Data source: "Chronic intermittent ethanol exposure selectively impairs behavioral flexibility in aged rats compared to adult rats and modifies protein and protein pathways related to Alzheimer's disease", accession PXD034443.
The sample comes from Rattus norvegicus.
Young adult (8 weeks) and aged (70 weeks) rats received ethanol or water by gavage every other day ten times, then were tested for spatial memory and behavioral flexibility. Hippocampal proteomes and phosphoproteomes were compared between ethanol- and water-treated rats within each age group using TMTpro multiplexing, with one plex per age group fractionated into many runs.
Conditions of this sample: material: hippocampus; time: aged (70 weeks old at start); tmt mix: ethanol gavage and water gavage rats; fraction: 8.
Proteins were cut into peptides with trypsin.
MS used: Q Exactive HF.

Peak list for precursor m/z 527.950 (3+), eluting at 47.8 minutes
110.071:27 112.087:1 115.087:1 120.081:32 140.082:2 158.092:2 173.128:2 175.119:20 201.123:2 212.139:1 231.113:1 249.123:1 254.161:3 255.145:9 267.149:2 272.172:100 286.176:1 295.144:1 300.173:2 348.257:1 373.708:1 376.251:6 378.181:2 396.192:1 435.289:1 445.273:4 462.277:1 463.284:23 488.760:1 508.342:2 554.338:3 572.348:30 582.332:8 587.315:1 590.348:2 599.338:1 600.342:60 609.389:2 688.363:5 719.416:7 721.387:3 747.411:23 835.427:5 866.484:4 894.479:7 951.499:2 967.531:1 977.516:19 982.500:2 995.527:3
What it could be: {"(+304.21)-ASHFFTVTDPR": "near certain"}
Mods: a TMTpro tag on the N-terminus
Chemical formula: C66[13C]7H109N17[15N]2O20
Intensity explained: 94%
Bonds covered: 8 of 10
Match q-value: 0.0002
Source protein: Sidoreflexin (Sfxn1, A0A8I6AC07)
Species: Rattus norvegicus
Precursor neutral mass: 1580.828 Da
Interpreted peaks: 272.17 [y2] | 600.34 [b3] | 120.08 [immonium F] | 572.35 [a3] | 110.07 [immonium H] | 463.28 [b2] | 747.41 [b4] | 175.12 [y1] | 977.52 [b6-H2O] | 255.15 [y2-NH3] | 582.33 [b3-H2O] | 894.48 [b5] | 719.42 [a4] | 376.25 [b1] | 835.43 [y7] | 688.36 [y6] | 866.48 [a5] | 445.27 [b2-H2O] | 995.53 [b6] | 254.16 [y2-H2O] | 378.18 [int. FFT-H2O] | 173.13 [int. TV-CO] | 267.15 [int. FF-CO] | 158.09 [y1-NH3] | 982.50 [y8] | 201.12 [int. TV] | 435.29 [a2] | 112.09 [immonium R-NH3] | 295.14 [int. FF] | 249.12 [int. FT] | 587.32 [y5] | 348.26 [a1] | 967.53 [a6] | 231.11 [int. FT-H2O] | 396.19 [int. FFT]